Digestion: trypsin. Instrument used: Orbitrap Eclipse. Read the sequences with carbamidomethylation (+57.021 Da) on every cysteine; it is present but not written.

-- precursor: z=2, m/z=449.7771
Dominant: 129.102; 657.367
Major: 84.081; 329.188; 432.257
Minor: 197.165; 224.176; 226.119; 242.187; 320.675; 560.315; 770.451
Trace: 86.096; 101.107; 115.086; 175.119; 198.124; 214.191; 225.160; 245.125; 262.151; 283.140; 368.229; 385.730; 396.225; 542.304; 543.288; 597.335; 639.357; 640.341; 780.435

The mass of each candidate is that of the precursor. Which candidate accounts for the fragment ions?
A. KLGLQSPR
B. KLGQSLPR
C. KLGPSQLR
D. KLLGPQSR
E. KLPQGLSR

KLPQGLSR, choice E.

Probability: 99%
Peak labels:
84.081  imm. K-17
86.096  imm. L/I
101.107  a1
175.119  y1
198.124  internal-PQ-28
214.191  a2
224.176  b2-18
225.160  b2-17
226.119  internal-PQ
242.187  b2
245.125  y2-17
262.151  y2
283.140  internal-PQG
320.675  y6-17(2+)
329.188  y6(2+)
385.730  y7(2+)
396.225  internal-LPQG
432.257  y4
542.304  y5-18
543.288  y5-17
560.315  y5
639.357  y6-18
640.341  y6-17
657.367  y6
770.451  y7